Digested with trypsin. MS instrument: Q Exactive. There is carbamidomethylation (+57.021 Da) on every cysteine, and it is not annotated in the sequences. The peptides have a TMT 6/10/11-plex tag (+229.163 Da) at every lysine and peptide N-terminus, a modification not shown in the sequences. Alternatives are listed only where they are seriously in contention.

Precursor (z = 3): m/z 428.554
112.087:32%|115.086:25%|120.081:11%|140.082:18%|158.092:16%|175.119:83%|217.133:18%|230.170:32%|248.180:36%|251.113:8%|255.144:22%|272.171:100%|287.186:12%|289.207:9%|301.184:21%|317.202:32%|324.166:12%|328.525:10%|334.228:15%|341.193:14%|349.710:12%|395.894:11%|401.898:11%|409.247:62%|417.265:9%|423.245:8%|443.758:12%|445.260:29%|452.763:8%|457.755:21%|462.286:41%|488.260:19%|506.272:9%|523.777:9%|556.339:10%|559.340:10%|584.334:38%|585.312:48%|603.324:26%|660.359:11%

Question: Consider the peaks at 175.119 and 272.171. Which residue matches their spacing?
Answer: Gap of 97.052 observed, consistent with residue mass 97.053 for proline (P).

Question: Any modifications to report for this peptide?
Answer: Yes, namely phosphorylation on S6.

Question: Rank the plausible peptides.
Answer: SQRPFS(ph)PR 99%

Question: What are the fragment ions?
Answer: [(112.09, "imm. R-NH3"), (120.08, "imm. F"), (158.09, "y1-NH3"), (175.12, "y1"), (230.17, "intact tag"), (255.14, "y2-NH3"), (272.17, "y2"), (289.21, "a1"), (301.18, "b3 2+"), (317.20, "b1"), (341.19, "y3-H3PO4"), (349.71, "b4 2+"), (395.89, "precursor-H3PO4 3+"), (417.27, "a2"), (423.25, "b5 2+"), (445.26, "b2"), (457.76, "b6-H3PO4 2+"), (488.26, "y4-H3PO4"), (584.33, "b3-NH3"), (585.31, "y5-H3PO4")]

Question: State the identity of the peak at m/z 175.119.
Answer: That peak, m/z 175.119, is y1: the last residue (R), charge 1+.